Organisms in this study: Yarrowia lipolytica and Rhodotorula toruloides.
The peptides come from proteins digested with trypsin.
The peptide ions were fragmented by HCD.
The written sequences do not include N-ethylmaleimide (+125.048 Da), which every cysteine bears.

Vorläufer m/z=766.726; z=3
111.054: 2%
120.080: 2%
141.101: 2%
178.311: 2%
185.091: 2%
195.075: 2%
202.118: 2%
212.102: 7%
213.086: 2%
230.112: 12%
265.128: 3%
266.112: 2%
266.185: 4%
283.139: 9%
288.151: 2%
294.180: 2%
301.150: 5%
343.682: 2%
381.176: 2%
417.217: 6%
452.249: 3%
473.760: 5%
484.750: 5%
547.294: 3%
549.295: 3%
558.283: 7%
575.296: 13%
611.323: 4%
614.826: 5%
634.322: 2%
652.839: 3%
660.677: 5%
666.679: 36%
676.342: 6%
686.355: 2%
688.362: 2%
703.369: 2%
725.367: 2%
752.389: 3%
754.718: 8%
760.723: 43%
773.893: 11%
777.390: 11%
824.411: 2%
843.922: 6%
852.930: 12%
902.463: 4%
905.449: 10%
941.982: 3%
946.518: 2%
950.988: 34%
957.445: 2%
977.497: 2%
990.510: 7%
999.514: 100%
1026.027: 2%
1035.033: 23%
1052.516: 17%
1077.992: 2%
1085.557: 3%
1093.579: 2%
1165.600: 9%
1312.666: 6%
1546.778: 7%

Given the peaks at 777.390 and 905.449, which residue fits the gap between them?
The spacing of 128.059 matches glutamine (Q), whose residue mass is 128.059.

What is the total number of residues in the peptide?
A total of 21 residues.

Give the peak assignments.
575.30 y5; 288.15 y5(2+); 676.34 y6; 777.39 y7; 905.45 y8; 1052.52 y9; 1165.60 y10; 1312.67 y11; 725.37 y12(2+); 1546.78 y13; 773.89 y13(2+); 824.41 y14(2+); 852.93 y15(2+); 902.46 y16(2+); 950.99 y17(2+); 999.51 y18(2+); 666.68 y18(3+); 1035.03 y19(2+); 1085.56 y20(2+); 230.11 b2; 301.15 b3; 752.39 b8; 843.92 y15-H2O(2+); 941.98 y17-H2O(2+); 990.51 y18-H2O(2+); 1026.03 y19-H2O(2+); 212.10 b2-H2O; 213.09 b2-NH3; 283.14 b3-H2O; 381.18 b4-NH3; 634.32 b7-NH3; 484.75 b10-H2O(2+); 558.28 b11-H2O(2+); 614.83 b12-H2O(2+); 688.36 b13-H2O(2+); 202.12 a2; 760.72 prec-H2O(3+); 294.18 int(PPV); 452.25 int(PPVGT); 120.08 immonium F

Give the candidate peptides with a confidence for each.
QTAPPVGTPHFLFQTTPMATR
Reliability: 0.99